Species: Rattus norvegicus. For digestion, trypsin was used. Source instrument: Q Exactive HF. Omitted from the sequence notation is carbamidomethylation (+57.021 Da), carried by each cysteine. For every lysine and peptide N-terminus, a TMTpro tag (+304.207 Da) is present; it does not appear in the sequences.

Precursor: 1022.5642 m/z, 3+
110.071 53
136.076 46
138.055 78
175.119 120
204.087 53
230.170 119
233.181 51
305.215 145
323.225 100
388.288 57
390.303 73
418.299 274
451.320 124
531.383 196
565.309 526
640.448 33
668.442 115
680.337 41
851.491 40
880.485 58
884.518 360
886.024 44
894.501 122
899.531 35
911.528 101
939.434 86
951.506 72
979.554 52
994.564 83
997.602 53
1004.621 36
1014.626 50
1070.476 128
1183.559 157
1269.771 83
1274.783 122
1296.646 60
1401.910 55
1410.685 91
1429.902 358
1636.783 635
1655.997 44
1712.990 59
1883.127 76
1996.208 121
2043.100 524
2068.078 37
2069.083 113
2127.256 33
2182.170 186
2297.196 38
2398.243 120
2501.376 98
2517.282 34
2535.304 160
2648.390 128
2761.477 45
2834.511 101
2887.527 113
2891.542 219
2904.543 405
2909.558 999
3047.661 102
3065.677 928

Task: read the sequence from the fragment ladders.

Precursor (3+) at m/z 1022.5642: neutral mass 3064.671 Da.

The y ladder begins at 19.018 (water plus a proton) and is read from the C-terminus:
y1 175.119: +156.101 = R
y? 565.309: +390.190 = an unresolved gap
y? 680.337: +115.028 = D
y? 939.434: +259.097 = a gap consistent with C(+57.02) + V, or M + Q
y? 1070.476: +131.042 = M
y? 1183.559: +113.083 = L/I
y? 1296.646: +113.087 = L/I
y? 1410.685: +114.039 = N
y? 1636.783: +226.098 = a gap consistent with E + P
y? 2069.083: +432.300 = K(+304.21)
y? 2182.170: +113.087 = L/I
y? 2297.196: +115.026 = D
y? 2398.243: +101.047 = T
y? 2535.304: +137.061 = H
y? 2648.390: +113.086 = L/I
Subtracting the last y ion from MH+: 417.29 = L/I with the terminal +304.21

With a proton (1.007) as the starting point, the b ladder from the N-terminus reads:
b1 418.299: +417.292 = L/I with the terminal +304.21
b2 531.383: +113.084 = L/I
b3 668.442: +137.059 = H
b5 884.518: +216.076 = a gap consistent with D + T, or E + S
b6 997.602: +113.084 = L/I
b7 1429.902: +432.300 = K(+304.21)
b9 1655.997: +226.095 = a gap consistent with E + P
b11 1883.127: +227.130 = a gap consistent with A + R, or L/I + N, or Q + V
b12 1996.208: +113.081 = L/I
b13 2127.256: +131.048 = M
b? 2501.376: +374.120 = an unresolved gap

That gives LLHTDLK[226.095 Da]NLLM[259.097 Da]D[390.190 Da]R; these steps do not settle the rest. Any L could be I.

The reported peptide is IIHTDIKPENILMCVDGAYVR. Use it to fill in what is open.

PE weighs 226.095, for the gap of 226.095.
C[+57.0215]V weighs 259.099, for the gap of 259.097.
GAYV weighs 390.190, for the gap of 390.190.
The peptide's calculated mass is 3064.670 Da.

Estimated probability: 0.99
Fragment assignments:
| m/z | ion |
|---|---|
| 3065.677 | parent |
| 1636.783 | y14 |
| 565.309 | y5 |
| 884.518 | b5 |
| 1429.902 | b7 |
| 418.299 | b1 |
| 531.383 | b2 |
| 2182.170 | y16 |
| 2535.304 | y19 |
| 1183.559 | y10 |
| 305.215 | intact tag |
| 2648.390 | y20 |
| 1070.476 | y9 |
| 1996.208 | b12 |
| 175.119 | y1 |
| 2398.243 | y18 |
| 668.442 | b3 |
| 2069.083 | y15 |
| 2501.376 | b16 |
| 1410.685 | y12 |
| 939.434 | y8 |
| 1883.127 | b11 |
| 390.303 | a1 |
| 1296.646 | y11 |
| 1401.910 | a7 |
| 110.071 | imm. H |
| 997.602 | b6 |
| 136.076 | imm. Y |
| 1655.997 | b9 |
| 680.337 | y6 |
| 2297.196 | y17 |
| 2517.282 | y19-H2O |
| 640.448 | a3 |
| 2127.256 | b13 |